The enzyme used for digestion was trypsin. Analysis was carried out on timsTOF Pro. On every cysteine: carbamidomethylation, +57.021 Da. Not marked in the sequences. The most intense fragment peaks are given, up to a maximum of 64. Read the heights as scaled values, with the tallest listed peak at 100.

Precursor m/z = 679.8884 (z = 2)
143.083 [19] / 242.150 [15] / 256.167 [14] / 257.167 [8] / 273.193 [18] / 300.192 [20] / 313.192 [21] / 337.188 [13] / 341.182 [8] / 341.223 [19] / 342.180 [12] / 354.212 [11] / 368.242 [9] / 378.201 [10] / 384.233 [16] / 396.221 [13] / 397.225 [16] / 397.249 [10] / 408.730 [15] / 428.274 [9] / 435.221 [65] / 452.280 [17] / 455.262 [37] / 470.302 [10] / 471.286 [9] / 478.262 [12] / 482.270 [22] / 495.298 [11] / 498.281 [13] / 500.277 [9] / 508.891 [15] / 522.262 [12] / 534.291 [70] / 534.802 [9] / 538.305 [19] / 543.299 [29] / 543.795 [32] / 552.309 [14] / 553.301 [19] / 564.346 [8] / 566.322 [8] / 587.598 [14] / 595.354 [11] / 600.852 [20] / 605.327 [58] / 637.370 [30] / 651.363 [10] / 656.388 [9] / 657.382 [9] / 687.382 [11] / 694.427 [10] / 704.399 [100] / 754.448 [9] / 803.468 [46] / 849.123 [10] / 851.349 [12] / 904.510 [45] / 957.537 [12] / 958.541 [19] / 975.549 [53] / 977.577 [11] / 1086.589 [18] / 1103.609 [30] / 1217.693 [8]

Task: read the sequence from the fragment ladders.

For the precursor at m/z 679.8884 in charge state 2+, the neutral mass is 1357.762 Da.

Reading from the C-terminal end, the y series starts at water plus a proton (19.018):
y ion 378.201: +359.183 = a stretch of undetermined residues
y ion 435.221: +57.020 = G
y ion 534.291: +99.070 = V
y ion 605.327: +71.036 = A
y ion 704.399: +99.072 = V
y ion 803.468: +99.069 = V
y ion 904.510: +101.042 = T
y ion 975.549: +71.039 = A
y ion 1103.609: +128.060 = Q
From the last y ion to the whole peptide (MH+): 255.16 = tentatively R + V, order unknown

For the b series, read from the N-terminus and start from a proton (1.007):
b ion 143.083: +142.076 = perhaps A + A
b ion 256.167: +113.084 = L/I
b ion 455.262: +199.095 = tentatively A + Q, order unknown
b ion 754.448: +299.186 = a stretch of undetermined residues

What the steps support is [142.076]LQATVVAVG[359.183]; they leave the rest open. Mass does not tell L from I, so L stands for either.

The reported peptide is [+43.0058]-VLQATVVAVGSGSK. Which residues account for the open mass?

142.076 Da is [+43.0058]-V, whose residues add up to 142.074.
359.183 Da is SGSK, whose residues add up to 359.180.
The whole peptide comes to 1357.757 Da, against 1357.762 measured.

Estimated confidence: 85%
Interpreted peaks:
  704.40 y8
  534.29 y6
  435.22 y5
  605.33 y7
  975.55 y11
  803.47 y9
  904.51 y10
  455.26 b4
  543.80 y12-NH3^2
  637.37 b6-H2O
  1103.61 y12
  543.30 y12-H2O^2
  300.19 internal TVV
  538.31 b5-H2O
  143.08 b1
  1086.59 y12-NH3
  242.15 internal LQ
  256.17 b2
  552.31 y12^2
  957.54 y11-H2O
  378.20 y4
  754.45 b7